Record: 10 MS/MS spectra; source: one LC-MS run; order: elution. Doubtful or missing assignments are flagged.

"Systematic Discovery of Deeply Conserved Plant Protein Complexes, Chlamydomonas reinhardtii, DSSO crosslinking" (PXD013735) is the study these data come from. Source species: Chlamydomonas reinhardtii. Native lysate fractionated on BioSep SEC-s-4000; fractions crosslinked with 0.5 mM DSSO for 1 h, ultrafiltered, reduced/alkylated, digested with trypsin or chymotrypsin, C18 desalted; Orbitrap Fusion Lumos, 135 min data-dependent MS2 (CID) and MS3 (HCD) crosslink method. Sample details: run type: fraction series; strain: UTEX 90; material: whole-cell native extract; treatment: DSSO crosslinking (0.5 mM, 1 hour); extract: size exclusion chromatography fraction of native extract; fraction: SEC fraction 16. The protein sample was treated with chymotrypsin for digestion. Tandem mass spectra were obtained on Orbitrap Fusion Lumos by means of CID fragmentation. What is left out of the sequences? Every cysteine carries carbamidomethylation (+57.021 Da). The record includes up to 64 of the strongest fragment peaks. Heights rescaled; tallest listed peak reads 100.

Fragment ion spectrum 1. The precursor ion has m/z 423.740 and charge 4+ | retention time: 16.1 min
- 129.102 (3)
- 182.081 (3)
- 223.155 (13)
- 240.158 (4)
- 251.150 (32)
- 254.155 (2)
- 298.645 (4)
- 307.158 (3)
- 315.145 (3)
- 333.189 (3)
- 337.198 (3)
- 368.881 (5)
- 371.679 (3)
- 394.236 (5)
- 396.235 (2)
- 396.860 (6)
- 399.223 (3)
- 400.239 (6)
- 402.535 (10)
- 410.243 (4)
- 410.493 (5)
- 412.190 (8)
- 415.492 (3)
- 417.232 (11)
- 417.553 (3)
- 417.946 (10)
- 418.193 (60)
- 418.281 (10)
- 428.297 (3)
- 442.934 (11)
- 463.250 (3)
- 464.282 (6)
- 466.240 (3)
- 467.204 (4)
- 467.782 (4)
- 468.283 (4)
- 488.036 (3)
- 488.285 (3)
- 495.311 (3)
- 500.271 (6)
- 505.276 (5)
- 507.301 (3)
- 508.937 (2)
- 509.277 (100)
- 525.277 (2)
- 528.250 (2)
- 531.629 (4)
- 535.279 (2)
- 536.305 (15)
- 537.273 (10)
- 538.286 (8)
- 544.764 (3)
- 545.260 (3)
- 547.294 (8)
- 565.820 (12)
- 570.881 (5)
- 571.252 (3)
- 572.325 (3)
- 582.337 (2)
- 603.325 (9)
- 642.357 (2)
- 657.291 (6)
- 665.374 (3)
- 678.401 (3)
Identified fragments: none made
Best candidate: unassigned

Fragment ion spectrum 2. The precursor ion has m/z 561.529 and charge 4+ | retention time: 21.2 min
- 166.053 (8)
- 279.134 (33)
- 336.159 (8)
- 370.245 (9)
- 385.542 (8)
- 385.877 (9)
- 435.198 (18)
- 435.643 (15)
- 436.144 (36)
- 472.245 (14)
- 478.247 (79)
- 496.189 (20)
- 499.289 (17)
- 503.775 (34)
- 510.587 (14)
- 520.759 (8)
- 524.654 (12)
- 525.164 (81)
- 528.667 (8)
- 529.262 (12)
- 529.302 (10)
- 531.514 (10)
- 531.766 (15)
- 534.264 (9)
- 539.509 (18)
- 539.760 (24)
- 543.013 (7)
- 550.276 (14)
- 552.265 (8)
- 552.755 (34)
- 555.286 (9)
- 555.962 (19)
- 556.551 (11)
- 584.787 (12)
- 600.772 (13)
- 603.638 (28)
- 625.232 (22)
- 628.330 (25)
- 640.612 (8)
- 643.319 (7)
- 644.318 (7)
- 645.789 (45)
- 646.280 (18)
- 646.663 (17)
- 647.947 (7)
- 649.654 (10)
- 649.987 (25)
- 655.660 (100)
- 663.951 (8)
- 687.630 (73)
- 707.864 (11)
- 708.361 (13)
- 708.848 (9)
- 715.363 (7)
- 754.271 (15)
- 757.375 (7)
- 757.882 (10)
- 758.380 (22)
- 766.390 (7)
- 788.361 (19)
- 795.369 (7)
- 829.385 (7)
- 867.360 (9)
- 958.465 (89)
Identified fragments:
- 279.134: y2 +PY
- 643.319: y5 +LNH
- 829.385: y7 +DA
- 603.638: y15(3+)
- 435.198: b3 +RYD
- 707.864: b11(2+)
- 472.245: b11(3+)
- 510.587: b12(3+) +D
- 534.264: b13(3+) +A
- 655.660: b16(3+) +LNH
- 708.361: b11(2+) M+1
Best candidate: RYDHQERITSKDALNHPY
Confidence: tentative

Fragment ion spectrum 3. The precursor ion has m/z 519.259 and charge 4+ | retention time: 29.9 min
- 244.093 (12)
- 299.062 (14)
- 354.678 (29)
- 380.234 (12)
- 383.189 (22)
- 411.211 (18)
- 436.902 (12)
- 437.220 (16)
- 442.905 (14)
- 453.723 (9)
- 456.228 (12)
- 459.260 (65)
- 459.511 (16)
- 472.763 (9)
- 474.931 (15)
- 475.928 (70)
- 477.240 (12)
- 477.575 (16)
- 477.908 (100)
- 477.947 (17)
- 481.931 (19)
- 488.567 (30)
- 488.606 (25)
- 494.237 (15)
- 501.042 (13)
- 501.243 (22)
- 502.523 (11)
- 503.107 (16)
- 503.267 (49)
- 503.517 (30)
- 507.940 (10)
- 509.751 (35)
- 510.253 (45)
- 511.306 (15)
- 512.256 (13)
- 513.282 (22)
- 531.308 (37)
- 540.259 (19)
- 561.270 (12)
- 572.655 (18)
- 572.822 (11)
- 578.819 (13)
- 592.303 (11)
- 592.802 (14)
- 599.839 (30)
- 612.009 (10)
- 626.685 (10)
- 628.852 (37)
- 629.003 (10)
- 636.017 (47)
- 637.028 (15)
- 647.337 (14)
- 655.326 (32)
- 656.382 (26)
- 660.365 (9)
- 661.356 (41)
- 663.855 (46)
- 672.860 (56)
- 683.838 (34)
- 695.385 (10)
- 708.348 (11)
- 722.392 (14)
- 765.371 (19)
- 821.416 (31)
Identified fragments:
- 540.259: y4
- 708.348: y6 +PA
- 354.678: y6(2+)
- 765.371: y7 +G
- 383.189: y7(2+)
- 655.326: b11(2+)
- 437.220: b11(3+)
- 683.838: b12(2+) +G
- 456.228: b12(3+)
- 512.256: b14(3+) +PA
- 561.270: b15(3+) +M[+15.9949]
- 672.860: y12-H2O(2+)
Best candidate: SSDREHKDLLQGPAM[+15.9949]ARF
Confidence: tentative

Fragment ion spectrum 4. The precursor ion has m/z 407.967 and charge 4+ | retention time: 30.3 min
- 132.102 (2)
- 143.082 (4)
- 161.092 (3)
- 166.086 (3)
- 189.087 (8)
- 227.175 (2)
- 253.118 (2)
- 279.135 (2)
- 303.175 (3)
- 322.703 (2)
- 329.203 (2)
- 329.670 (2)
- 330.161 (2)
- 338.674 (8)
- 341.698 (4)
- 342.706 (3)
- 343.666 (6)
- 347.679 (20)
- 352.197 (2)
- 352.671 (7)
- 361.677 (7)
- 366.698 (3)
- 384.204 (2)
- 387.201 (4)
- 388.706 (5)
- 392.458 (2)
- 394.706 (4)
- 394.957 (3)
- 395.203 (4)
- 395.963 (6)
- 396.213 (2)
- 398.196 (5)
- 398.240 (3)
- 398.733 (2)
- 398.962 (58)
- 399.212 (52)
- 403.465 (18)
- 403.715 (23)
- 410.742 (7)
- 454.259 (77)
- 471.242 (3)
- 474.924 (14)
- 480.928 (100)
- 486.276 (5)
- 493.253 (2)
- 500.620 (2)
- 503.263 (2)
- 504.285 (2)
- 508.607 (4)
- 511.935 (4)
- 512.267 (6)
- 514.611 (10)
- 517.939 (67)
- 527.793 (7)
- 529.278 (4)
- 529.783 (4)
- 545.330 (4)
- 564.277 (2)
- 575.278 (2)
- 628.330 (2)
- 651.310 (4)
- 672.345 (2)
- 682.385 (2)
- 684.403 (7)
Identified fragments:
- 166.086: y1 +F
- 410.742: y7(2+)
- 454.259: y8(2+) +S
- 303.175: y8(3+)
- 527.793: y9(2+) +F
- 352.197: y9(3+)
- 628.330: y11(2+) +NS
- 480.928: y13(3+) +GK
- 514.611: y14(3+) +T
- 189.087: b2 +ST
- 575.278: b6
- 361.677: b7(2+) +F
- 279.135: b6-H2O(2+)
- 352.671: b7-H2O(2+)
- 161.092: a2
- 403.465: precursor-H2O(4+)
- 403.715: precursor-NH3(4+)
- 387.201: int. GKNS
Best candidate: STGKNSFSGLARRTF
Confidence: fairly confident
Explained intensity: 45% | Bond coverage: 7 of 14

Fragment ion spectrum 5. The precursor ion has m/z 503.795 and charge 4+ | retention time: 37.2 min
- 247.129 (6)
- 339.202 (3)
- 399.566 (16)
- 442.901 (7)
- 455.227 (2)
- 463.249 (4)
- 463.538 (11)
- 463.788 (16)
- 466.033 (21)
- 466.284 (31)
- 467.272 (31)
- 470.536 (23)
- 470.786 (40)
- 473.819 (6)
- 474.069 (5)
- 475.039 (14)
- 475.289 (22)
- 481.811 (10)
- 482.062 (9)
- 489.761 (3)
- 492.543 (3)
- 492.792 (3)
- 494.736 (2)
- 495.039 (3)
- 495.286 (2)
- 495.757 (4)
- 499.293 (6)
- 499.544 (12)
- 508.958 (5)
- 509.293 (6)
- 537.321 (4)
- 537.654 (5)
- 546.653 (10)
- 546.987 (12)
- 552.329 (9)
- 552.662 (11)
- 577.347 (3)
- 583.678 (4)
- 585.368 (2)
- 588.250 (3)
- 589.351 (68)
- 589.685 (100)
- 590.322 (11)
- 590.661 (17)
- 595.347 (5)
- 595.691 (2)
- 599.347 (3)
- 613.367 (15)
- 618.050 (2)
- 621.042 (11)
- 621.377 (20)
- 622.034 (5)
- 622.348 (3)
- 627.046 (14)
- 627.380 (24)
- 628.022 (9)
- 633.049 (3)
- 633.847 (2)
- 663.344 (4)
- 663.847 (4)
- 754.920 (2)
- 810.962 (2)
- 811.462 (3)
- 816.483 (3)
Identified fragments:
- 247.129: y2 +LD
- 816.483: y7
- 467.272: y12(3+)
- 613.367: b5
- 399.566: b10(3+)
- 508.958: b13(3+) +SLQ
- 546.653: b14(3+) +L
- 589.351: b15(3+) +K
- 627.046: b16(3+) +L
- 633.847: b11-NH3(2+)
- 810.962: b14-NH3(2+)
- 585.368: a5
- 499.293: precursor-H2O(4+)
- 499.544: precursor-NH3(4+)
- 509.293: b13(3+) M+1
- 546.987: b14(3+) M+1
- 589.685: b15(3+) M+1
- 627.380: b16(3+) M+1
- 811.462: b14-NH3(2+) M+1
Best candidate: IITREGVRRDSLQLKLD
Confidence: leaning

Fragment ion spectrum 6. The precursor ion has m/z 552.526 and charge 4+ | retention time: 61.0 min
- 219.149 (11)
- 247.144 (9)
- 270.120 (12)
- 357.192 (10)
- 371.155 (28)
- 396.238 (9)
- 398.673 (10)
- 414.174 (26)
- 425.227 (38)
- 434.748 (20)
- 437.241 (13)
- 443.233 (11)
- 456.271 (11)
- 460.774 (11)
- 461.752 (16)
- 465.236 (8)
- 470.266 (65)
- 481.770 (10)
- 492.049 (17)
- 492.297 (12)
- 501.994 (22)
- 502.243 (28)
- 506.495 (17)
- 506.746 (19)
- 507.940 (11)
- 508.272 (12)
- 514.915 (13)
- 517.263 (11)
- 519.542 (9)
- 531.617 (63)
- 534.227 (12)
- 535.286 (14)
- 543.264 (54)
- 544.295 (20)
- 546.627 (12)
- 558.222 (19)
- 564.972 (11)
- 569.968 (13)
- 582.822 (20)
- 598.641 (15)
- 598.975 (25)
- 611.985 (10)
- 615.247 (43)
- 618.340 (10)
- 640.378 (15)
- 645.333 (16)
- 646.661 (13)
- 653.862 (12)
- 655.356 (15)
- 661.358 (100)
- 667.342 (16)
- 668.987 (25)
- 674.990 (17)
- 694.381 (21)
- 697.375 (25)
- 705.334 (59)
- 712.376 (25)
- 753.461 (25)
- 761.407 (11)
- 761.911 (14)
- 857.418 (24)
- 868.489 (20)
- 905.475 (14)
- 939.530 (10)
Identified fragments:
- 270.120: y3 +GGH
- 414.174: y5 +GS
- 558.222: y7 +GS
- 615.247: y8 +G
- 674.990: y24(3+)
- 506.495: y24(4+)
- 582.822: b12(2+)
- 618.340: b13(2+) +A
- 653.862: b14(2+) +A
- 697.375: b15(2+) +S
- 761.407: b17(2+) +GA
- 398.673: y11-H2O(2+)
- 506.746: y24(4+) M+1
- 761.911: b17(2+) M+1
Best candidate: LAPIRAAEAAEAAASGAAGGSGSGGH
Confidence: fairly confident
Explained intensity: 19% | Bond coverage: 10 of 25

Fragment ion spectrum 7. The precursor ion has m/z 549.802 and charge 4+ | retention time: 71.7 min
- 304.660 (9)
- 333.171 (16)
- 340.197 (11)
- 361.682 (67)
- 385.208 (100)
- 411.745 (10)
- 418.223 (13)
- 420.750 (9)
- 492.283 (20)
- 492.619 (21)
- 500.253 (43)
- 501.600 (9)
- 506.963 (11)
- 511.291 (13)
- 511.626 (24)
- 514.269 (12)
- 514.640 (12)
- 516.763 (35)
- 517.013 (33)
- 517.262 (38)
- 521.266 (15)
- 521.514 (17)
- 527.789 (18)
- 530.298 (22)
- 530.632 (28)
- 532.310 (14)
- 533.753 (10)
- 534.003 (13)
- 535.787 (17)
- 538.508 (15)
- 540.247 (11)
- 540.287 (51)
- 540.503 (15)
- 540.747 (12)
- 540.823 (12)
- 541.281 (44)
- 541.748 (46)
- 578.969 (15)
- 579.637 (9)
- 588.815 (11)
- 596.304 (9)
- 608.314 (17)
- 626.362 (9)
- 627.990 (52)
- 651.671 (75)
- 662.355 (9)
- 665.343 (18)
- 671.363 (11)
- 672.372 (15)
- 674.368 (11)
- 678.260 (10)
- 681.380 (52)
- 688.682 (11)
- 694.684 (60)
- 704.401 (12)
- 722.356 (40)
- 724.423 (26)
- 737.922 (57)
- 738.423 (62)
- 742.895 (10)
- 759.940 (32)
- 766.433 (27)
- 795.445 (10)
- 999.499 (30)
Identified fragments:
- 608.314: y6
- 304.660: y6(2+)
- 333.171: y7(2+) +G
- 722.356: y8 +G
- 361.682: y8(2+)
- 418.223: y9(2+) +L
- 681.380: b12(2+)
- 737.922: b13(2+) +L
- 492.283: b13(3+)
- 766.433: b14(2+) +G
- 511.291: b14(3+)
- 530.298: b15(3+) +G
- 672.372: b20(3+)
- 385.208: int. AIEA
- 492.619: b13(3+) M+1
- 530.632: b15(3+) M+1
- 738.423: b13(2+) M+1
Best candidate: LHQAIEALRSEILGGGGRVGY
Confidence: fairly confident
Explained intensity: 37% | Bond coverage: 5 of 20

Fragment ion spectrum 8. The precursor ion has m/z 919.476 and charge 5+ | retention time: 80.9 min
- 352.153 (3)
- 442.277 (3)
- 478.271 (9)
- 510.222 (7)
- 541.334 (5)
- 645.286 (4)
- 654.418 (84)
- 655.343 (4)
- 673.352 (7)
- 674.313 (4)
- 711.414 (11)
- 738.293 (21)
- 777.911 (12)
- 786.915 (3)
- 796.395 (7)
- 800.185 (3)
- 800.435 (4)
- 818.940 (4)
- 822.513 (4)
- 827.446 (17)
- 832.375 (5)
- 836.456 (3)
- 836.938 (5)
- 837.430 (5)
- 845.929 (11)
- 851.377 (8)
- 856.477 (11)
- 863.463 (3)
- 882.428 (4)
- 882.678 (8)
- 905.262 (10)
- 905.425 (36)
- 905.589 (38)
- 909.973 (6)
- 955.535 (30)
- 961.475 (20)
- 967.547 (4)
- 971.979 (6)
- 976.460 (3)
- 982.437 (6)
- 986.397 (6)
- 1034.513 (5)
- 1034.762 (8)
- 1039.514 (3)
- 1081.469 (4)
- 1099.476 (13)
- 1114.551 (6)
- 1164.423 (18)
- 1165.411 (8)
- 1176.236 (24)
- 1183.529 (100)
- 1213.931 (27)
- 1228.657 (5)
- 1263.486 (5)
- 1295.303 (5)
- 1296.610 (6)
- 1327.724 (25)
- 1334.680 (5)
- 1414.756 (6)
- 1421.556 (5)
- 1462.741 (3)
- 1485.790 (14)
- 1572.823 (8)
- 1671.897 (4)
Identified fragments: none made
Best candidate: none found

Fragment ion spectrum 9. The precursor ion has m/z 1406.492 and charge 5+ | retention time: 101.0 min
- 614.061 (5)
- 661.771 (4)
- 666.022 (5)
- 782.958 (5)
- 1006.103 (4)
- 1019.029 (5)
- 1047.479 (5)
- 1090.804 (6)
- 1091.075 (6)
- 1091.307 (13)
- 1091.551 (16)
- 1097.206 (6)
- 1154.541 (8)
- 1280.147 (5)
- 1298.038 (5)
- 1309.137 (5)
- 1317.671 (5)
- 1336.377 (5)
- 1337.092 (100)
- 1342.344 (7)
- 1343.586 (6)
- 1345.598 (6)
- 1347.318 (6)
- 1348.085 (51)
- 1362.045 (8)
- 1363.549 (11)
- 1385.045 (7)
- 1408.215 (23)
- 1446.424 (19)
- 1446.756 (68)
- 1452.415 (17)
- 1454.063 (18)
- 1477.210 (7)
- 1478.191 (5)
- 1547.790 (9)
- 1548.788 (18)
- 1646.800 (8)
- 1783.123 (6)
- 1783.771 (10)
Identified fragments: none made
Best candidate: no peptide assigned

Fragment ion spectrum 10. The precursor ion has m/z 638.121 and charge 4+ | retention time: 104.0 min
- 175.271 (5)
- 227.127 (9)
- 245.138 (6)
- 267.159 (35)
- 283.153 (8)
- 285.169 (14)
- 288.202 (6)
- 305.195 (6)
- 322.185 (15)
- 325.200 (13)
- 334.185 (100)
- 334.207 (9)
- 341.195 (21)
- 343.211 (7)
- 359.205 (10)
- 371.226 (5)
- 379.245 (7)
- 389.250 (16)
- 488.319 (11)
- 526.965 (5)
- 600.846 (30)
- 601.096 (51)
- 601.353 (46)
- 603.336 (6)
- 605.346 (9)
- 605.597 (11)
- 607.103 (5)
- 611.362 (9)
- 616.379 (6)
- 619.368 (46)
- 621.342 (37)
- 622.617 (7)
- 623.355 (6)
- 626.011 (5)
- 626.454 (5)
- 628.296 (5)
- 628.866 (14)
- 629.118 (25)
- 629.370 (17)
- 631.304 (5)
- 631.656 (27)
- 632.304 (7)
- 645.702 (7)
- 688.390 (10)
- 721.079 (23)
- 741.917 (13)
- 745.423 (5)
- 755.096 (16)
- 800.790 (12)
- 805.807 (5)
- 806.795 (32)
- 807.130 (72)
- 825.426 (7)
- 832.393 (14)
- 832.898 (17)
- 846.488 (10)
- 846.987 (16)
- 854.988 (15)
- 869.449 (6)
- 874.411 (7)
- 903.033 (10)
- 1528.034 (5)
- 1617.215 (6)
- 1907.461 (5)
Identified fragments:
- 288.202: y2 +RL
- 389.250: y3 +T
- 488.319: y4 +V
- 616.379: y5 +Q
- 745.423: y6 +E
- 526.965: b14(3+)
- 846.488: b15(2+) +I
- 903.033: b16(2+) +L
- 721.079: b19(3+) +EQV
- 806.795: b21(3+) +TR
- 807.130: b21(3+) M+1
- 846.987: b15(2+) M+1
Best candidate: VTDQKIDAIRDIIPILEQVTRL
Confidence: fairly confident
Explained intensity: 21% | Bond coverage: 8 of 21